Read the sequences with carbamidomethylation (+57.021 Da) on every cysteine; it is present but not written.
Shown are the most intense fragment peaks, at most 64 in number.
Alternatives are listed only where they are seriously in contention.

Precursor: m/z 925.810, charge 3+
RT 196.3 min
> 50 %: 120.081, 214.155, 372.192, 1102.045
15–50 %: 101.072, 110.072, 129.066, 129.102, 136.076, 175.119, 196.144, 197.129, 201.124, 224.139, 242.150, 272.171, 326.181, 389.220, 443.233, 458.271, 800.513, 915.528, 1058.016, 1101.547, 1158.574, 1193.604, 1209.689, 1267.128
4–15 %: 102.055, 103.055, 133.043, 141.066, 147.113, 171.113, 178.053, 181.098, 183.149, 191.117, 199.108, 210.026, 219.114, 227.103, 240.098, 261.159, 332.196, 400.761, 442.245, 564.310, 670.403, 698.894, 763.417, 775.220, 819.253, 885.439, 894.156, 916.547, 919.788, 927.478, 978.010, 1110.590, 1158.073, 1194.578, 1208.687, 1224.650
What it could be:
- QLFALSCTAEEQGVLPDDLSGVIRR via the M+1 peak	90%
Molecular formula: C119H196N34O40S
Backbone bonds with an ion: 12 of 24
Protein: Guanine nucleotide-binding protein G(i) subunit alpha-2 (GNAI2, P04899)
Precursor neutral mass: 2774.408 Da (M+1 peak)
Annotation: a(1) 101.07, imm E 102.06, imm F 120.08, imm C(cam) 133.04, y(1) 175.12, internal FA-28 191.12, internal LS 201.12, a(2) 214.16, internal FA 219.11, b(2)-18 224.14, b(2) 242.15, internal LF 261.16, internal LFA 332.20, b(3)-17 372.19, b(3) 389.22, y(7)^2 400.76, b(4)-18 442.25, b(4)-17 443.23, y(8)^2 458.27, y(10)^2 564.31, y(6)-17 670.40, y(13)^2 698.89, y(7) 800.51, y(8) 915.53, precursor-17^3 919.79, y(17)^2 927.48, y(18)^2 978.01, y(19)^2 1058.02, y(20)^2 1101.55, y(20)^2 isotope 1102.05, y(10)-17 1110.59, y(21)^2 1158.07, y(21)^2 isotope 1158.57, y(22)^2 1193.60, y(23)^2 1267.13

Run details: The sample is from Homo sapiens. Sample details: material: peripheral blood mononuclear cells; treatment: inflammatory stimulation; extract: cytoplasmic protein fraction; method: Q Exactive, shotgun LC-MS/MS. Peptides were generated by digestion with trypsin. Dissociation method: HCD.